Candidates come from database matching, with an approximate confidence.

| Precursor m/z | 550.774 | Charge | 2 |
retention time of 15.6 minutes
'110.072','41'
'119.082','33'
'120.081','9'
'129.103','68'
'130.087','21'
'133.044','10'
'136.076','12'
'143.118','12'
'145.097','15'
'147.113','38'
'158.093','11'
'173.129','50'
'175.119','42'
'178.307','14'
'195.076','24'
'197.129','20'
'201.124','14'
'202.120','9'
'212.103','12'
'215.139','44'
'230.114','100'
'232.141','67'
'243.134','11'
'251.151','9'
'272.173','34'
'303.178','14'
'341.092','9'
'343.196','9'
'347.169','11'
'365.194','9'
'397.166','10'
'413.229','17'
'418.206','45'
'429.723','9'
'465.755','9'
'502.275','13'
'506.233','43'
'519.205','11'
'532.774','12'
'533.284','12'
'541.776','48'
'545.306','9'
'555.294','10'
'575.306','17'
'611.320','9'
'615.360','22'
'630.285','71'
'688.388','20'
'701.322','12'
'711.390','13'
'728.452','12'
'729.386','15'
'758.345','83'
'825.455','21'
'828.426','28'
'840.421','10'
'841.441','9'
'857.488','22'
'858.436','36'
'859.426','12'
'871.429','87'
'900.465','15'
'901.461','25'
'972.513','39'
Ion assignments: 158.093 [y1-NH3] | 175.119 [y1] | 202.120 [a2] | 212.103 [b2-H2O] | 230.114 [b2] | 232.141 [y2] | 343.196 [b3] | 347.169 [y3] | 418.206 [y4] | 630.285 [y6] | 701.322 [y7] | 758.345 [y8] | 871.429 [y9]
Ranking:
1. TQLGAPDAN(deam)GR (confident, 99%)
Elemental formula: C44H73N15O18; Monoisotopic mass: 1099.5258 Da; Matched intensity: 35%; Cleavages seen: 8 of 10; Order not fixed by the main ion series: T1-Q2, P6-D7

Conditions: Enzyme: trypsin. The mass spectrometer used was Orbitrap Fusion Lumos, with HCD as the fragmentation method.